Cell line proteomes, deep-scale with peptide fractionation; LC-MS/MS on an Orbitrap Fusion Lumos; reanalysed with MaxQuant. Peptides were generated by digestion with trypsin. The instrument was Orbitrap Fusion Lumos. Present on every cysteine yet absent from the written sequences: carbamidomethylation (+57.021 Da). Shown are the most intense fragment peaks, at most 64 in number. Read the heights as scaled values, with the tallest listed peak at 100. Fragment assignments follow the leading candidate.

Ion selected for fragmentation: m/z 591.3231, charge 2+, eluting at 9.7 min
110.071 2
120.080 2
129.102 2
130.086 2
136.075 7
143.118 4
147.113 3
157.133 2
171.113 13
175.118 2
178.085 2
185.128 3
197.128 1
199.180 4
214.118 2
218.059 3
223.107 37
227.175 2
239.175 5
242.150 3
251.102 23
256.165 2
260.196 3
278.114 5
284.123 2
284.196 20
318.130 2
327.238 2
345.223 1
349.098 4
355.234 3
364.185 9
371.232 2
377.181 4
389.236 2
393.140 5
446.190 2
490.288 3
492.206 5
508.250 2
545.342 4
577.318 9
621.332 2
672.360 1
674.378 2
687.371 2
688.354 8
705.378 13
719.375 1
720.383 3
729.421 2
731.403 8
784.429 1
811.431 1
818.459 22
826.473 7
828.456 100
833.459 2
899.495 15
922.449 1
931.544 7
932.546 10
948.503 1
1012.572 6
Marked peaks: y1 +K at 147.113, y2 +L at 260.196, y3 +E at 389.236, y4 +T at 490.288, y5 +S at 577.318, y6 +Q at 705.378, y7 +L at 818.459, y8 +L at 931.544, b2 +SY at 251.102, b3 +L at 364.185, b8 at 922.449, y1-H2O at 129.102, y1-NH3 at 130.086, y3-H2O at 371.232, y6-H2O at 687.371, y6-NH3 at 688.354, a2 at 223.107, internal STE at 318.130, internal LLQ at 355.234, internal QSTE at 446.190, Imm-Y at 136.075
Putative peptide: SYLLQSTELK
Reliability: firm, 99%
Modifications: none | Monoisotopic mass: 1180.6340 Da | Precursor mass error: -2.0 ppm | Bonds covered: 8 of 9 | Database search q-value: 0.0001 | Observed mass: 1180.632 Da | Residues the ladder does not order: S1-Y2